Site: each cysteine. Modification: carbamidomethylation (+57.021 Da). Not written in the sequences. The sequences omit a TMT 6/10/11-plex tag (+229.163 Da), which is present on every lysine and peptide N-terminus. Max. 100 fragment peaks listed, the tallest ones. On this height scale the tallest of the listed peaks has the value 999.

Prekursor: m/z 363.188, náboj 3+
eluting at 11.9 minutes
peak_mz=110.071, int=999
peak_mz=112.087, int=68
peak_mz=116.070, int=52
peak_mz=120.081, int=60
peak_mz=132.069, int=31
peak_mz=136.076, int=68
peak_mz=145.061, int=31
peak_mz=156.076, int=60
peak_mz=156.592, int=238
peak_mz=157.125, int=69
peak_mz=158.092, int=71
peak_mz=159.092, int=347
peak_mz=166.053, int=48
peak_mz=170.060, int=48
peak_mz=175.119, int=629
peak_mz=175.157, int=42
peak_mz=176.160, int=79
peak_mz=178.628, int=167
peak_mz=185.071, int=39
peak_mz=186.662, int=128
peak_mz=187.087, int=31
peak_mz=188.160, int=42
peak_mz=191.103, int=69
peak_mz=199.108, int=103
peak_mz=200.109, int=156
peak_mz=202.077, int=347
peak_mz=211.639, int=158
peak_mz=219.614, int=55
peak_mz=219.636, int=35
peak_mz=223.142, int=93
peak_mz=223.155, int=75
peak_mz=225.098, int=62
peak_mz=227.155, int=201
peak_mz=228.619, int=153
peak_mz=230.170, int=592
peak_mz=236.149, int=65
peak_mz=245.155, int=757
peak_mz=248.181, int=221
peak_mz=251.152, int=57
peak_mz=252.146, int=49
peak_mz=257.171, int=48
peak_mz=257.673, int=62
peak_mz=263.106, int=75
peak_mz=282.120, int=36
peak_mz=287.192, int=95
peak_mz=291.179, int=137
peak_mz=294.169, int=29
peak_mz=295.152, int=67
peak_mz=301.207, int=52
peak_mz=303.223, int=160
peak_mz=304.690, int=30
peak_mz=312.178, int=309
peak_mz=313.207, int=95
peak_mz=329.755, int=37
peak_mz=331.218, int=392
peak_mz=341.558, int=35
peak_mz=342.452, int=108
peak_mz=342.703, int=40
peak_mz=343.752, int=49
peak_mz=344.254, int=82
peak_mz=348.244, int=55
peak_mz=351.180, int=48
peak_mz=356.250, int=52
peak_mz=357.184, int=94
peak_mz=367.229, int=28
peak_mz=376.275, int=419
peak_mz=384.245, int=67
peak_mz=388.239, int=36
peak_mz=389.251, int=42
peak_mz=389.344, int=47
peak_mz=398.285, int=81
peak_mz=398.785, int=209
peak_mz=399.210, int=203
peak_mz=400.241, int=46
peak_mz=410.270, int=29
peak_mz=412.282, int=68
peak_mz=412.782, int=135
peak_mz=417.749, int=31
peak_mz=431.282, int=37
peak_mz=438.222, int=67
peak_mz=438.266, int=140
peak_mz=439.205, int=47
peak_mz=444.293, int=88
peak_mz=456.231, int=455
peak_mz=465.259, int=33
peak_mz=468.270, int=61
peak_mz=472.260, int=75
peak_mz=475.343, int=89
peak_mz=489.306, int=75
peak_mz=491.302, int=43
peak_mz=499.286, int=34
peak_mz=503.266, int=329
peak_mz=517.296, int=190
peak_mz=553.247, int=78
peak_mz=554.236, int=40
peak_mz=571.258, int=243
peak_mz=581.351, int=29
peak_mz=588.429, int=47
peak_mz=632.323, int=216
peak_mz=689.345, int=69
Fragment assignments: 175.119 is y1 +R, 312.178 is y2 +H, 156.592 is y2++, 399.210 is y3 +S, 200.109 is y3++, 456.231 is y4 +G, 228.619 is y4++, 571.258 is y5 +N[Deamidated], 331.218 is b1 +T, 517.296 is b2 +W, 632.323 is b3 +N[Deamidated], 689.345 is b4 +G, 158.092 is y1-NH3, 294.169 is y2-H2O, 295.152 is y2-NH3, 191.103 is y3-H2O++, 438.222 is y4-H2O, 439.205 is y4-NH3, 219.614 is y4-H2O++, 553.247 is y5-H2O, 554.236 is y5-NH3, 499.286 is b2-H2O, 303.223 is a1, 489.306 is a2, 357.184 is p-H2O+++, 145.061 is GS internal, 225.098 is SH internal, 282.120 is GSH internal, 110.071 is immonium H, 112.087 is immonium R-NH3, 159.092 is immonium W, 230.170 is whole tag
ID: TWN[Deamidated]GSHR [very strong]
Explained intensity: 49%
Cleavages seen: 6 of 6

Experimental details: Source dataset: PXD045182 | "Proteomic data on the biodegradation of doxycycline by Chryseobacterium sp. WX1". Origin (species): Chryseobacterium sp. P567. Conditions of this sample: strain: WX1; material: cells; time: 24 h; medium: doxycycline degradation medium. Peptides were produced with trypsin as the protease. Peptides were fragmented with HCD and the spectra were recorded on Orbitrap Exploris 480.